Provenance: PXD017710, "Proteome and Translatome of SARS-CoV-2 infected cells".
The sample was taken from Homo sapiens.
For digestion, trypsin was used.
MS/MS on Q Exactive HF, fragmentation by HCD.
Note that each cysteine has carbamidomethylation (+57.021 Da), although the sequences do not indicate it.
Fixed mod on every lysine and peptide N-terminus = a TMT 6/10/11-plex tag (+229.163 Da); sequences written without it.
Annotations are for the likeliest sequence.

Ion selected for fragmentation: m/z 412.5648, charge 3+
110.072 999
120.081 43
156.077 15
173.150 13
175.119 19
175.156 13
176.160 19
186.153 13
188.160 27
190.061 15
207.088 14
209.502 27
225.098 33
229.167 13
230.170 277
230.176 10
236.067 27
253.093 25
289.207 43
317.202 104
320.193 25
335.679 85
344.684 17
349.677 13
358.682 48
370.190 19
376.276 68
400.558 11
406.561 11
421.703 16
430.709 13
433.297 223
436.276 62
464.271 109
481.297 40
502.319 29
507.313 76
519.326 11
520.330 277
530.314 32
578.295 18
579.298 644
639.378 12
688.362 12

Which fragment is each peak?
110.072: imm(H)
120.081: imm(F)
207.088: int. HS-H2O
225.098: int. HS
230.170: intact tag
253.093: int. DH
289.207: a1
317.202: b1
320.193: y4-H2O²⁺
349.677: b4-H2O²⁺
358.682: b4²⁺
376.276: y1
406.561: prec-H2O³⁺
421.703: b6-H2O²⁺
430.709: b6²⁺
433.297: y2
436.276: a2
464.271: b2
502.319: y3-H2O
520.330: y3
579.298: b3
639.378: y4-H2O

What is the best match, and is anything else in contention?
SFDHSGK
Certainty: high

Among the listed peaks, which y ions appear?
y1, y2 and y3.

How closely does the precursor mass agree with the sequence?
Using the theoretical m/z of 412.5643, one obtains an error of +1.1 ppm.

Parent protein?
Platelet-activating factor acetylhydrolase IB subunit beta (PAFAH1B1, P43034), residues 157 to 163; number of other genes with the same peptide: 1.